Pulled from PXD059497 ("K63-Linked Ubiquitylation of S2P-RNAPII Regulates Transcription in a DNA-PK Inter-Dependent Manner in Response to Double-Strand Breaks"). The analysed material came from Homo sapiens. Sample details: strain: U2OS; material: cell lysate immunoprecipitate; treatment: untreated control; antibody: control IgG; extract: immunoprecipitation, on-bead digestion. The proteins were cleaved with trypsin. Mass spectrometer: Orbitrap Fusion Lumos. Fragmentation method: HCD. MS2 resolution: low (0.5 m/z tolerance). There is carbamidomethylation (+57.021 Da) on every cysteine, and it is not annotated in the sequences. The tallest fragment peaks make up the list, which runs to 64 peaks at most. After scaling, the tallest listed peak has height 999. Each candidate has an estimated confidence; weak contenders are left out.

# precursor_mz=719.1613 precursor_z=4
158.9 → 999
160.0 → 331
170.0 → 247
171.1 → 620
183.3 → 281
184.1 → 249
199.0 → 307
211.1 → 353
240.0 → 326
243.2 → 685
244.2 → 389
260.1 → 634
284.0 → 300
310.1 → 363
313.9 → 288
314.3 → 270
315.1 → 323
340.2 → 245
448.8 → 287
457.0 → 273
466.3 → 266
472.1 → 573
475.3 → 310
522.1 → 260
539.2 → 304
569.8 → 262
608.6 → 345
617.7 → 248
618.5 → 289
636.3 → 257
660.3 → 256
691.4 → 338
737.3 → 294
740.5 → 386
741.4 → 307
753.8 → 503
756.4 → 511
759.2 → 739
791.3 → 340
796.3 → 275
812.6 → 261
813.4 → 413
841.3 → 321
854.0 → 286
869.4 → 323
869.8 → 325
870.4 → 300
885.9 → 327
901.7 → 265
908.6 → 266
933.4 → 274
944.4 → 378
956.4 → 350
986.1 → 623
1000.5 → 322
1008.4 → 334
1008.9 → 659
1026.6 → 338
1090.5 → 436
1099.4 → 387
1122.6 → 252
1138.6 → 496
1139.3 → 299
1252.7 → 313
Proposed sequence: VAIEWPGANAQLLEIDQKRPLASIIK
Estimated confidence: 90%
Other possibilities: nothing close
Molecular formula: C131H217N35O37
Calculated mass: 2872.6175 Da
Bond coverage: 8 of 25
Observed mass: 2872.616 Da
Residues the ladder does not order: V1-A2, E4-W5, P6-A10, E14-I24, I25-K26
Explained peaks: 158.9 (imm. W), 759.2 (y21^3), 260.1 (y2), 171.1 (b2), 756.4 (y13^2), 1138.6 (y21^2), 869.4 (y15^2), 284.0 (b3), 933.4 (y16^2), 812.6 (y14^2)